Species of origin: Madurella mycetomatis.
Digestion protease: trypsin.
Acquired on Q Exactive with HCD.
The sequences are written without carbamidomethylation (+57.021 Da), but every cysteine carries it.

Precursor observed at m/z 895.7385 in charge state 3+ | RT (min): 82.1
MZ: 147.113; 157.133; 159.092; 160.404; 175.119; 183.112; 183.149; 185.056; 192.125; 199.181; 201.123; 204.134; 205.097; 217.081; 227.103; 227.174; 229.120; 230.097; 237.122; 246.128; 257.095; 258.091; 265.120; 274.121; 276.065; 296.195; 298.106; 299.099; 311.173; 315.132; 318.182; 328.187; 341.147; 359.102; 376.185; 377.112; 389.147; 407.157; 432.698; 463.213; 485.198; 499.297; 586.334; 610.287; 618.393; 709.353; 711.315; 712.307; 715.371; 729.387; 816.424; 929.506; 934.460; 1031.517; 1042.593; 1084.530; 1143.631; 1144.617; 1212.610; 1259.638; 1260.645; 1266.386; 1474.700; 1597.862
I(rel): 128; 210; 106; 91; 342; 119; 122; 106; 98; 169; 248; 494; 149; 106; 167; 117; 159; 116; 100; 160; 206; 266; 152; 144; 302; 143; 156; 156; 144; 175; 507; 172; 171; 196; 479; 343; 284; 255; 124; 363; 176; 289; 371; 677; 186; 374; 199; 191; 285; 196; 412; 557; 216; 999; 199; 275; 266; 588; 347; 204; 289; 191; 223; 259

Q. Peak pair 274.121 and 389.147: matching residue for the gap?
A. Gap: 115.026 | Match: aspartate (D) | Residue mass: 115.027

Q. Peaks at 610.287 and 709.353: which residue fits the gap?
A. The residue mass of valine (V) is 99.068, which matches the gap of 99.066.

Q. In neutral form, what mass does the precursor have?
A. It comes to 2684.194 Da, via (m/z − 1.00728) × 3.

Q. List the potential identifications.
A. LCDTYENDSIFDKFEVVFSGDGK, probability 99%

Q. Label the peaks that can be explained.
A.
- y1, 147.113
- y2, 204.134
- y4, 376.185
- y5, 463.213
- y6, 610.287
- y7, 709.353
- y10, 1084.530
- y11, 1212.610
- y13, 1474.700
- b2, 274.121
- b3, 389.147
- a2, 246.128
- internal EVV, 328.187
- internal CDT-H2O, 359.102
- internal CDT, 377.112
- internal YEN, 407.157

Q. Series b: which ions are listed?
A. b2 and b3.